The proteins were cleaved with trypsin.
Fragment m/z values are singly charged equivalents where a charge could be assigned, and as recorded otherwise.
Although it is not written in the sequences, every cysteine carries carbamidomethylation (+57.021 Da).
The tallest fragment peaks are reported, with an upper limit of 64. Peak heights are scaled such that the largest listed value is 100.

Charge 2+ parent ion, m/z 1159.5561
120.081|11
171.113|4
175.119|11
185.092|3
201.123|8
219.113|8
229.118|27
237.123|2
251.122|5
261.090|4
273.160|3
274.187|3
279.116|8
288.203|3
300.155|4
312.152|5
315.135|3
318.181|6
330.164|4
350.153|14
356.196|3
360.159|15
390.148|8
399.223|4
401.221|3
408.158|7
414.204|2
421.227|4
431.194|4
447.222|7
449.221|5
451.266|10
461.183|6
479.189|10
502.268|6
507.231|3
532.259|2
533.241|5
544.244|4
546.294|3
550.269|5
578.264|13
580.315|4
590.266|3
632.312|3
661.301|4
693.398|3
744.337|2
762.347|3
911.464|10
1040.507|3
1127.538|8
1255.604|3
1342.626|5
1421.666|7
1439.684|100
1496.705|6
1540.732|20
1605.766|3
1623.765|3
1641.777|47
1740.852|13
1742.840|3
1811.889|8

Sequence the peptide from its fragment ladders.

With a charge of 2+, the precursor at m/z 1159.5561 amounts to 2317.098 Da as a neutral molecule.

y series read C-terminus first; origin at water plus a proton (19.018):
y1 175.119: +156.101 = R
y2 288.203: +113.084 = L/I
y3 451.266: +163.063 = Y
y4 580.315: +129.049 = E
y5 693.398: +113.083 = L/I
y7 911.464: +218.066 = a mass that would fit A + M(+15.99), or M + S
y8 1040.507: +129.043 = E
y9 1127.538: +87.031 = S
y10 1255.604: +128.066 = Q
y11 1342.626: +87.022 = S
y12 1439.684: +97.058 = P
y13 1540.732: +101.048 = T
y14 1641.777: +101.045 = T
y15 1740.852: +99.075 = V
y16 1811.889: +71.037 = A
How far from the last y ion to MH+? 506.22 = a stretch that the mass alone does not identify

b series (read from the N-terminus; start 1.007, a proton):
b2 229.118: +228.111 = a mass that would fit D + L/I, or E + V, or M + P
b3 360.159: +131.041 = M
b4 507.231: +147.072 = F
b5 578.264: +71.033 = A

These singly charged ions give only part of the sequence: {228.111}MFAVTTPSQSE{218.066}LEYLR. L = Leu or Ile.

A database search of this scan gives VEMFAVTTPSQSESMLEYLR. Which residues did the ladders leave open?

228.111 Da is VE, whose residues add up to 228.111.
218.066 Da is SM, whose residues add up to 218.073.
The whole peptide comes to 2317.097 Da, against 2317.098 measured.

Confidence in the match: 0.99
Fragment ions: 175.12 is y_1, 288.20 is y_2, 451.27 is y_3, 580.32 is y_4, 693.40 is y_5, 911.46 is y_7, 1040.51 is y_8, 1127.54 is y_9, 1255.60 is y_10, 1342.63 is y_11, 1439.68 is y_12, 1540.73 is y_13, 1641.78 is y_14, 1740.85 is y_15, 1811.89 is y_16, 229.12 is b_2, 360.16 is b_3, 507.23 is b_4, 578.26 is b_5, 1421.67 is y_12-H2O, 1623.77 is y_14-H2O, 201.12 is a_2, 550.27 is a_5, 171.11 is int(AV), 185.09 is int(PS), 219.11 is int(FA), 251.12 is int(MF-CO), 261.09 is int(EM), 279.12 is int(MF), 300.16 is int(TTP), 318.18 is int(FAV), 350.15 is int(MFA), 390.15 is int(EMF-H2O), 399.22 is int(VTTP), 408.16 is int(EMF), 449.22 is int(MFAV), 120.08 is imm(F)